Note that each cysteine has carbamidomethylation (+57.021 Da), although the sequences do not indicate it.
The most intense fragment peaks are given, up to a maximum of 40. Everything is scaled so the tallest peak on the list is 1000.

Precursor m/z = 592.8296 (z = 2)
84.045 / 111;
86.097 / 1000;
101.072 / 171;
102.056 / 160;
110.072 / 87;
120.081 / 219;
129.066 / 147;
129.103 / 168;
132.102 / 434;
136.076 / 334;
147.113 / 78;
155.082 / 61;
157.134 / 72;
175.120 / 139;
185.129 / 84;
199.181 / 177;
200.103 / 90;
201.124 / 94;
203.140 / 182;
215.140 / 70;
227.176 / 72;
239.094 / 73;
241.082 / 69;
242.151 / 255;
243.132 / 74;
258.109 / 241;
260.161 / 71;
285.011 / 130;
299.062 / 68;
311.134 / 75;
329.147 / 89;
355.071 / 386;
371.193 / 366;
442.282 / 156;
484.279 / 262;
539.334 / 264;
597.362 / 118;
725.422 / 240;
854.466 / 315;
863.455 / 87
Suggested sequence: IQELLQEAGAL, probability 99%
Modified residues: none | Formula: C52H89N13O18 | Theoretical neutral mass: 1183.6449 Da | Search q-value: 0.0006 | Protein's organism: Sordaria macrospora | Neutral mass: 1183.645 Da
Fragment annotation:
84.05,imm E-H2O
86.10,imm L/I
101.07,imm Q
102.06,imm E
129.07,internal AG
132.10,y1
185.13,y2-H2O
199.18,internal LL-CO
200.10,internal AGA
203.14,y2
227.18,internal LL
242.15,b2
258.11,internal QE
260.16,y3
311.13,internal QEA-H2O
329.15,internal QEA
371.19,b3
484.28,b4
597.36,b5
725.42,b6
854.47,b7

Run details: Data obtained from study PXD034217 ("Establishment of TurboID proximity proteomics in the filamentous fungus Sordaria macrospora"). Organism of origin: Sordaria macrospora. Sample conditions: material: mycelium; medium: Sordaria Westergaard's medium with 50 nM biotin and 40 mg/L arginine; time: 4 days growth; treatment: biotin boost 10 µM, 30 min; extract: biotin affinity purification (Strep-Tactin). Proteins were subjected to digestion with trypsin. Instrument | Q Exactive HF. Fragment m/z values are singly charged equivalents where a charge could be assigned, and as recorded otherwise.